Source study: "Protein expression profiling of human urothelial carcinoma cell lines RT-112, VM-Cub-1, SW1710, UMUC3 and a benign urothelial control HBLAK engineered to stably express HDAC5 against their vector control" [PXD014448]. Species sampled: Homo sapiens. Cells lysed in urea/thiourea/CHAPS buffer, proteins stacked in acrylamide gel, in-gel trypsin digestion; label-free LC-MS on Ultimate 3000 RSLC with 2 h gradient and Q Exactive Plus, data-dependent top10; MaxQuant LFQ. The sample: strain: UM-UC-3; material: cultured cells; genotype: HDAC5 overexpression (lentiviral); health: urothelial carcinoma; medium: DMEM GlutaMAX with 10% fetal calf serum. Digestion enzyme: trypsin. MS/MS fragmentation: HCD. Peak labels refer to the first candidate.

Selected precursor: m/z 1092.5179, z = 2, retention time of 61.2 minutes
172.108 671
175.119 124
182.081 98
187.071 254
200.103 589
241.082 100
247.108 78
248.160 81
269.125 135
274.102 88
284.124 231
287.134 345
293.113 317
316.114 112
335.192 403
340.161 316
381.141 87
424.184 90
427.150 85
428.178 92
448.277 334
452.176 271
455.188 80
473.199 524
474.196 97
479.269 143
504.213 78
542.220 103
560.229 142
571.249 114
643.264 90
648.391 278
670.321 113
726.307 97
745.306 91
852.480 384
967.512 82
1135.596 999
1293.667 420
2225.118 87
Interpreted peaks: 248.160 is y2, 335.192 is y3, 448.277 is y4, 648.391 is y6, 852.480 is y8, 967.512 is y9, 1135.596 is y11, 1293.667 is y13, 200.103 is b2, 287.134 is b3, 473.199 is b5, 560.229 is b6, 269.125 is b3-H2O, 340.161 is b4-H2O, 455.188 is b5-H2O, 542.220 is b6-H2O, 643.264 is b7-H2O, 172.108 is a2, 187.071 is internal AD, 274.102 is internal SAD, 284.124 is internal PAD
Match: (+57.02)-AASADSTTEGTPADGFTVLSTK (prob. 0.75)